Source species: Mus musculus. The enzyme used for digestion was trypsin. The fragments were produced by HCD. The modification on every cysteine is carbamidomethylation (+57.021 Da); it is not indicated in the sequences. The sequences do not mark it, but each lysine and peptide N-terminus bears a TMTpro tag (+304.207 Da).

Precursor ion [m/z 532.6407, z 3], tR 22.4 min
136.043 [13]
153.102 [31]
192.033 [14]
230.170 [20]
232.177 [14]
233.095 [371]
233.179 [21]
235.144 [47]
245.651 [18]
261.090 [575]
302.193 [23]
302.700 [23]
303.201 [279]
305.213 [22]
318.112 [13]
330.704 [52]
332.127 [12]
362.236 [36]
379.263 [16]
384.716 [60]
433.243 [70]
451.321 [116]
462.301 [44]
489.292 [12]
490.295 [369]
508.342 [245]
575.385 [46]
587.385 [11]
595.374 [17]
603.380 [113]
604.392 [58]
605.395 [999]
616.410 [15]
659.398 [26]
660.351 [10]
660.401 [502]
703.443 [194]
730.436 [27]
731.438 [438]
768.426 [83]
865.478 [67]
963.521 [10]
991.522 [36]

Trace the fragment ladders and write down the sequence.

The 3+ precursor at m/z 532.6407 corresponds to a neutral mass of 1594.900 Da.

With water plus a proton (19.018) as the starting point, the y ladder from the C-terminus reads:
y1 451.321: +432.303 = K(+304.21)
y2 508.342: +57.021 = G
y3 605.395: +97.053 = P
y4 768.426: +163.031 = M(+31.99)
y5 865.478: +97.052 = P
Delta (MH+ - last y): 730.43 = residues left unassigned

The b series goes from the N-terminus, and its starting value is a proton (1.007):
b1 362.236: +361.229 = G with the terminal +304.21
b2 490.295: +128.059 = Q
b3 603.380: +113.085 = L/I
b4 660.401: +57.021 = G
b5 731.438: +71.037 = A
b7 991.522: +260.084 = possibly E + M
Subtracting water and the last b ion from MH+: 586.37 = residues left unassigned

The matched peptide is GQIGAPM[+31.9898]PGK, calculated mass 1594.900 Da. The masses do not tell L from I, so that choice is not read from the ladders.

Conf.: 90%
Fragment ions:
451.32  y(1) +K
508.34  y(2) +G
605.40  y(3) +P
303.20  y(3)^2
768.43  y(4) +M[+31.9898]
384.72  y(4)^2
865.48  y(5) +P
433.24  y(5)^2
362.24  b(1) +G
490.30  b(2) +Q
603.38  b(3) +I
660.40  b(4) +G
731.44  b(5) +A
991.52  b(7) +PM[+31.9898]
587.39  y(3)-18
462.30  a(2)
575.39  a(3)
703.44  a(5)
963.52  a(7)
233.10  internal PM[+31.9898]-28
261.09  internal PM[+31.9898]
318.11  internal M[+31.9898]PG
332.13  internal APM[+31.9898]
305.21  cleaved tag